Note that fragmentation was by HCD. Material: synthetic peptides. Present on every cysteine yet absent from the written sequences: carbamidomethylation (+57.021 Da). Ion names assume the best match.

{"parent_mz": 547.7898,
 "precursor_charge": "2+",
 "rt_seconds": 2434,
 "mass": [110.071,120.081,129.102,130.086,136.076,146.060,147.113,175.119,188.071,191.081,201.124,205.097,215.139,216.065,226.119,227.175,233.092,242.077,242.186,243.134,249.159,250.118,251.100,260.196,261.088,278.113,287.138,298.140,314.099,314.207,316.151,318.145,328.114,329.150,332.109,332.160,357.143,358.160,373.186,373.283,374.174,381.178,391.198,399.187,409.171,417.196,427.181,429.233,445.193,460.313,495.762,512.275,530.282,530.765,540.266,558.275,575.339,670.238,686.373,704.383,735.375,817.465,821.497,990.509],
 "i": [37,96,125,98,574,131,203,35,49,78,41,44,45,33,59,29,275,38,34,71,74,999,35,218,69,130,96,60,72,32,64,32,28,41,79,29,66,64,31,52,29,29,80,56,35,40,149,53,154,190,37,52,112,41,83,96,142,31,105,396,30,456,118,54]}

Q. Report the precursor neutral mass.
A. The m/z less the proton mass (1.00728), all multiplied by 2, is 1093.565 Da.

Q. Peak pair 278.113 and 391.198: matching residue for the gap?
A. Delta = 113.085; match: leucine or isoleucine (L/I) (residue mass 113.084).

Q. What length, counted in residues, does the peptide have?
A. Number of residues: 9.

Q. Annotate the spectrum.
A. 250.12 (a2); 136.08 (imm(Y)); 817.47 (y7); 704.38 (y6); 260.20 (y2); 147.11 (y1); 460.31 (y4); 445.19 (internal-LEDS); 575.34 (y5); 278.11 (b2); 129.10 (y1-H2O); 686.37 (y6-H2O); 130.09 (y1-NH3); 391.20 (b3); 332.11 (internal-EDS); 314.10 (internal-EDS-H2O); 243.13 (internal-LE); 261.09 (b2-NH3); 316.15 (internal-DSL); 358.16 (internal-LED); 298.14 (internal-DSL-H2O); 429.23 (internal-DSLL); 373.28 (y3); 215.14 (internal-LE-CO); 201.12 (internal-SL); 242.19 (y2-H2O); 314.21 (internal-SLL); 373.19 (b3-H2O); 227.18 (internal-LL); 374.17 (b3-NH3)

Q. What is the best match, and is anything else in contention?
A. NYLEDSLLK (near certain)